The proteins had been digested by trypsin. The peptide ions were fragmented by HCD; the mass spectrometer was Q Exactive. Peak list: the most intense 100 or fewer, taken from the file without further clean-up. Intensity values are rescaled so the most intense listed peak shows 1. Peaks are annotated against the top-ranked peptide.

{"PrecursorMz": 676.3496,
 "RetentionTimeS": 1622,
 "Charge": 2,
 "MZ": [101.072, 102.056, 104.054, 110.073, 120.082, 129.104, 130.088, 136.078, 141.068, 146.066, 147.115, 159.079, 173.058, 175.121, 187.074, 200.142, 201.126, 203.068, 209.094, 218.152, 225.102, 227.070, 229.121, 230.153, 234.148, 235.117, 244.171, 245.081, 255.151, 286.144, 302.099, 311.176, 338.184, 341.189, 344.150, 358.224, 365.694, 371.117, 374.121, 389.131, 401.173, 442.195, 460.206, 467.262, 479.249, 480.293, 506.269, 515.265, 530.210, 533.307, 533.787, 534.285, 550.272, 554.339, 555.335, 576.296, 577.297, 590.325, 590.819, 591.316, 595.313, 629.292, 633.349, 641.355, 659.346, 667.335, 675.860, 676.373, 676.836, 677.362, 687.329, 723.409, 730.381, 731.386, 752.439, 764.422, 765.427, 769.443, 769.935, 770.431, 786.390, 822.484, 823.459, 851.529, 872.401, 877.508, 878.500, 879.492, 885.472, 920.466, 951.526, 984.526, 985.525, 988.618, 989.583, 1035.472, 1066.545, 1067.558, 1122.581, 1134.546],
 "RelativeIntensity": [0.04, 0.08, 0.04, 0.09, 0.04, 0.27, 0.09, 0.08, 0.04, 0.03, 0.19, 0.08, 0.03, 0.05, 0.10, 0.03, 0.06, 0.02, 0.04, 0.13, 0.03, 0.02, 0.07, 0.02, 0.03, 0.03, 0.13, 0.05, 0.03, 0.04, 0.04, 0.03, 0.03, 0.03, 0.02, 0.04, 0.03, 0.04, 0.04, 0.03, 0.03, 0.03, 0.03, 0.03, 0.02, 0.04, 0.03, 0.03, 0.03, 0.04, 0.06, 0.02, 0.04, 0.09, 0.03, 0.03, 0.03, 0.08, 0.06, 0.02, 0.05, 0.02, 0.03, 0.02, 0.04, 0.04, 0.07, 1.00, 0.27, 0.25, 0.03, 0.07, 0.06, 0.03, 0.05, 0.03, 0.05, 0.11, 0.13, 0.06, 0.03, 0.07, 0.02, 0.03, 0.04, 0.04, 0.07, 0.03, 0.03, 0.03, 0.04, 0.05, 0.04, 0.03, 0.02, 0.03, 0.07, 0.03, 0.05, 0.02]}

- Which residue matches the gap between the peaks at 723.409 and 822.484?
  The separation is 99.075, consistent with valine (V) at residue mass 99.068.

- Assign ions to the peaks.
  y1+ +K at 147.115, y2+ +A at 218.152, y4+ +YV at 480.293, y5+ +D at 595.313, y6+ +K at 723.409, y7+ +V at 822.484, y8+ +E at 951.526, y9+ +D at 1066.545, y9++ at 533.787, y10++ +L at 590.325, b2+ +GD at 173.058, b3+ +L at 286.144, b4+ +D at 401.173, b5+ +E at 530.210, b6+ +V at 629.292, b8+ +KD at 872.401, b9+ +Y at 1035.472, b10+ +V at 1134.546, y1-H2O+ at 129.104, y1-NH3+ at 130.088, y2-H2O+ at 200.142, y2-NH3+ at 201.126, y5-H2O+ at 577.297, y8-H2O++ at 467.262, p-H2O++ at 667.335, int(DLD) at 344.150, int(VKDY) at 506.269, imm(E) at 102.056, imm(Y) at 136.078, y9++ 13C at 534.285, y9+ 13C at 1067.558

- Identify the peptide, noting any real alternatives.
  1. GDLDEVKDYVAK [99%]

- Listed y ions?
  y1, y2, y4, y5, y6, y7, y8, y9 and y10.